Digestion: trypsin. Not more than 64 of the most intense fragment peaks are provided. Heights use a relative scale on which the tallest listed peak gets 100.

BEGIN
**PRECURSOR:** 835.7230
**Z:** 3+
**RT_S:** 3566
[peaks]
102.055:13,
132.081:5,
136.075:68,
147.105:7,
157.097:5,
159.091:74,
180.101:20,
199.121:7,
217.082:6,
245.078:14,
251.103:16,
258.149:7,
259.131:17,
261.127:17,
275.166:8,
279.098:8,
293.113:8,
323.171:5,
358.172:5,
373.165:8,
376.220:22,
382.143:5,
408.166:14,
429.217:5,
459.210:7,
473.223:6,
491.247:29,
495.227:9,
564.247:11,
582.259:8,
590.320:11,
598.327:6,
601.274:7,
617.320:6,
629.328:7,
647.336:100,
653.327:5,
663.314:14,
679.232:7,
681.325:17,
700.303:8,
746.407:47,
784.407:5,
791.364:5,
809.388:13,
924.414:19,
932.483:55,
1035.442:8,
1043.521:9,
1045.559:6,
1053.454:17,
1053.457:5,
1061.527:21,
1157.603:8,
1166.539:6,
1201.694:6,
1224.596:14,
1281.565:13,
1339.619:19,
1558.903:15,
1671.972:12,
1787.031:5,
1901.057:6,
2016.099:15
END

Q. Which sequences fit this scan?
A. IM(ox)FSSVQDEIDYEWVGVDTQK
Reliability: 0.99
Runners-up: -

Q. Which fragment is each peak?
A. y(3) (376.220); y(4) (491.247); y(5) (590.320); y(6) (647.336); y(7) (746.407); y(8) (932.483); y(9) (1061.527); y(10) (1224.596); y(11) (1339.619); b(2) (261.127); b(4) (495.227); b(5) (582.259); b(6) (681.325); b(7) (809.388); b(8) (924.414); b(9) (1053.457); b(10) (1166.539); b(11) (1281.565); y(3)-NH3++ (180.101); y(6)-H2O (629.328); y(9)-H2O (1043.521); b(5)-H2O (564.247); b(6)-H2O (663.314); b(9)-H2O (1035.442); VG internal (157.097); DT internal (217.082); DE internal (245.078); DY-CO internal (251.103); DY internal (279.098); YE internal (293.113); M(ox)FS internal (382.143); immonium E (102.055); immonium Y (136.075); immonium W (159.091)

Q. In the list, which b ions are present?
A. b2, b4, b5, b6, b7, b8, b9, b10 and b11.

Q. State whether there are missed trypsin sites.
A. No missed cleavages.